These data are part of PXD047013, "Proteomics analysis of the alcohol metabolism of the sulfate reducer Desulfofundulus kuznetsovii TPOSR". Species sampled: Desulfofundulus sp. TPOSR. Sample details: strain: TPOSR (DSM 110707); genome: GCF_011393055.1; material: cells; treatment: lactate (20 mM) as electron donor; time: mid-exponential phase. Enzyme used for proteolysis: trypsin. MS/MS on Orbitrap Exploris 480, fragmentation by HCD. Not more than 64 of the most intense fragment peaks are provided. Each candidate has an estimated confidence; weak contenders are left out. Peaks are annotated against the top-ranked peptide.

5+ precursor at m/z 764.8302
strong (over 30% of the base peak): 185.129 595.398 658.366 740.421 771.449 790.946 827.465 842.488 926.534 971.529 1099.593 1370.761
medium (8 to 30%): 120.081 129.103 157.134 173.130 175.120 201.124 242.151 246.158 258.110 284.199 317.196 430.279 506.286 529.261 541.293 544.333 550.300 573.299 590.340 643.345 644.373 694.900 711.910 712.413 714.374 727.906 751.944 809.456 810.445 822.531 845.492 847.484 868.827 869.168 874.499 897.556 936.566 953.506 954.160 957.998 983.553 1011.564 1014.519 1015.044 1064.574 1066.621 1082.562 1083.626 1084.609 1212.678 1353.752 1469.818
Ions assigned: y1 = 175.120; y8 = 874.499; y9 = 1011.564; y9++ = 506.286; y14++ = 711.910; y15++ = 740.421; y16++ = 790.946; y17++ = 847.484; y26+++ = 868.827; b10++ = 573.299; b18++ = 957.998; a2 = 201.124; y14++ isotope = 712.413; y26+++ isotope = 869.168
Assignment: EVLEHTPPELAADIVDKGIVLTGGGALLHGIDTLLSR
Estimated confidence: 90%
Mods: none
Monoisotopic mass: 3819.0782 Da
Mass error: +9.5 ppm
Explained intensity: 18%